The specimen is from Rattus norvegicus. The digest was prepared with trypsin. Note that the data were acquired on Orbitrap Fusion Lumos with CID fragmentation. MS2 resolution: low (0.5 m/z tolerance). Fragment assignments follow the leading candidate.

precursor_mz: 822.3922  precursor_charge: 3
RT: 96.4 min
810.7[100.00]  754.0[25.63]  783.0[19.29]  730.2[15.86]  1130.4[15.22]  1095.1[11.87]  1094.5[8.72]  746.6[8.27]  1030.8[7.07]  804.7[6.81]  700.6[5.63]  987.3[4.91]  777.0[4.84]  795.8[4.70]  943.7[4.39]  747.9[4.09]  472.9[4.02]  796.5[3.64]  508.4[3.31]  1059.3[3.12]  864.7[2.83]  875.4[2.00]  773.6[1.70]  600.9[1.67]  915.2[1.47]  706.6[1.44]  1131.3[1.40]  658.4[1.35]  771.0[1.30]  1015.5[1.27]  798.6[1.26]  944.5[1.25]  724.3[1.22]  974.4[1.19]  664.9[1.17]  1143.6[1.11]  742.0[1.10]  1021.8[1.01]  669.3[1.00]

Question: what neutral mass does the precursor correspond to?
Applying (m/z − 1.00728) × 3 yields 2464.155 Da.

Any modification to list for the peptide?
Yes, namely a TMT 6/10/11-plex tag on the N-terminus and carbamidomethylation on C5.

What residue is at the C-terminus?
Threonine [T].

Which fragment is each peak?
875.4: y10
746.6: b12 2+
795.8: b13 2+ +V
864.7: b14 2+ +H
943.7: b16 2+ +TG
987.3: b17 2+ +S
1030.8: b18 2+ +S
1059.3: b19 2+ +G
1094.5: b20 2+ +A
1130.4: b21 2+ +A

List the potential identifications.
{"[TMT6plex]-AVANC[Carbamidomethyl]QAAQGQYVHTGSSGAAST": "confident"}

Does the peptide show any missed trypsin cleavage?
No.

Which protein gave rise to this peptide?
Fructose-bisphosphate aldolase B (Aldob, P00884), residues 332 to 354.

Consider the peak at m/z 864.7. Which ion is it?
m/z 864.7, ion b14 2+, the first 14 residues (AVANCQAAQGQYVH), charge 2+.

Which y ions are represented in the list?
y10.